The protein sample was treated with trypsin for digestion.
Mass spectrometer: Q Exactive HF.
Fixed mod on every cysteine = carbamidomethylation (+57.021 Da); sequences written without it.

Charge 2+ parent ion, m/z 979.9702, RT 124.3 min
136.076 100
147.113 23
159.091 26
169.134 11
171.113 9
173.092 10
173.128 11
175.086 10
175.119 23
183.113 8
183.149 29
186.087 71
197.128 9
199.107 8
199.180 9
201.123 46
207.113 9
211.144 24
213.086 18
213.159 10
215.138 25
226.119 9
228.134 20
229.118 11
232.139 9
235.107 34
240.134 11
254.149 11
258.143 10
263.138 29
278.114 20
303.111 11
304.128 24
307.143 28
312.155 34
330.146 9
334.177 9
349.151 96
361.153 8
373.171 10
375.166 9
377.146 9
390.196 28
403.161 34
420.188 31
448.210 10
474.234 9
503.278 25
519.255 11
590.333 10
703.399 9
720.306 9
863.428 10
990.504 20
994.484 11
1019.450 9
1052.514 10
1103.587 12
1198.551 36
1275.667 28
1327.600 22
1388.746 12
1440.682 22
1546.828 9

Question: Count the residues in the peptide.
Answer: Its length is 17 residues.

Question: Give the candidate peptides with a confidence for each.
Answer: ANYAVLEGFMCSLLNEK (99%)

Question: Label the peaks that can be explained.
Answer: 136.076 = imm. Y, 147.113 = y1, 171.113 = int(AV), 173.128 = int(SL-CO), 183.113 = int(SL-H2O), 186.087 = b2, 201.123 = int(SL), 207.113 = int(YA-CO), 213.159 = int(VL), 228.134 = int(LN), 235.107 = int(YA), 258.143 = y2-H2O, 278.114 = int(NY), 334.177 = int(YAV), 349.151 = b3, 361.153 = int(CSL), 373.171 = y3-NH3, 390.196 = y3, 403.161 = b4-NH3, 420.188 = b4, 474.234 = int(CSLL), 503.278 = y4, 519.255 = b5, 703.399 = y6, 863.428 = y7, 1198.551 = y10, 1327.600 = y11, 1440.682 = y12